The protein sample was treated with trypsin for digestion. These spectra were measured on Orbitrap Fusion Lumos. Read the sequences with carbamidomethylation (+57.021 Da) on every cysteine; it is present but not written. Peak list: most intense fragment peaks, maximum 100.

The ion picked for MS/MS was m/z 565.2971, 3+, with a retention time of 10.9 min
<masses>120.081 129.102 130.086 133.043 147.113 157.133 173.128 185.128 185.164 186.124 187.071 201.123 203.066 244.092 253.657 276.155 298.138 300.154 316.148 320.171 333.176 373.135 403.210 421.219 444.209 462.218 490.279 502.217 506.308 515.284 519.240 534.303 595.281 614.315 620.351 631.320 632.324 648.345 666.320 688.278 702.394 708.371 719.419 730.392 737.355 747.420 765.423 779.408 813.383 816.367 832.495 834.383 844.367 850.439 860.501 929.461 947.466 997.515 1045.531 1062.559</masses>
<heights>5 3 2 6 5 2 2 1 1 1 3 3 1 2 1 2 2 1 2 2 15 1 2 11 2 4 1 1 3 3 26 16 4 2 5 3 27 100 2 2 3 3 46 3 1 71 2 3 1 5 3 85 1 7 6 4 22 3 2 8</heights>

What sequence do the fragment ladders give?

The neutral mass calculated from the precursor m/z 565.2971 and charge 3+ is 1692.869 Da.

The y series is read from the C-terminus and starts from water plus a proton (19.018):
y1 147.113: +128.095 = K
y2 276.155: +129.042 = E
y3 333.176: +57.021 = G
y4 462.218: +129.042 = E
y5 519.240: +57.022 = G
y6 632.324: +113.084 = L/I
y8 834.383: +202.059 = a gap that fits A + M, or D + S (order open)
y9 947.466: +113.083 = L/I
Step from the last y ion to MH+: 746.41 = unidentified residues

The b series goes from the N-terminus, and its starting value is a proton (1.007):
b2 320.171: +319.164 = a gap that fits R + Y (order open)
b3 421.219: +101.048 = T
b4 534.303: +113.084 = L/I
b5 648.345: +114.042 = N
b6 747.420: +99.075 = V
b7 860.501: +113.081 = L/I
b9 1062.559: +202.058 = a gap that fits A + M, or D + S (order open)

Sequence with mass gaps: <319.164>TLNVL<202.058>LGEGEK. Any L could be I.

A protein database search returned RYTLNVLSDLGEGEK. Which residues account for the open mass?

Gap 319.164 -> RY (319.164)
Gap 202.058 -> SD (202.059)
The whole peptide comes to 1692.868 Da, against 1692.869 measured.

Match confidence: 99%
Peak assignments: 129.10 (y1-H2O) | 130.09 (y1-NH3) | 147.11 (y1) | 173.13 (LS-CO internal) | 187.07 (GE internal) | 201.12 (LS internal) | 203.07 (SD internal) | 244.09 (GEG internal) | 276.16 (y2) | 300.15 (LGE internal) | 316.15 (y3-NH3) | 320.17 (b2) | 333.18 (y3) | 373.14 (GEGE internal) | 403.21 (b3-H2O) | 421.22 (b3) | 444.21 (y4-H2O) | 462.22 (y4) | 502.22 (y5-NH3) | 506.31 (a4) | 519.24 (y5) | 534.30 (b4) | 614.32 (y6-H2O) | 620.35 (a5) | 631.32 (b5-NH3) | 632.32 (y6) | 648.35 (b5) | 719.42 (a6) | 730.39 (b6-NH3) | 747.42 (b6) | 816.37 (y8-H2O) | 834.38 (y8) | 860.50 (b7) | 929.46 (y9-H2O) | 947.47 (y9) | 1045.53 (b9-NH3) | 1062.56 (b9)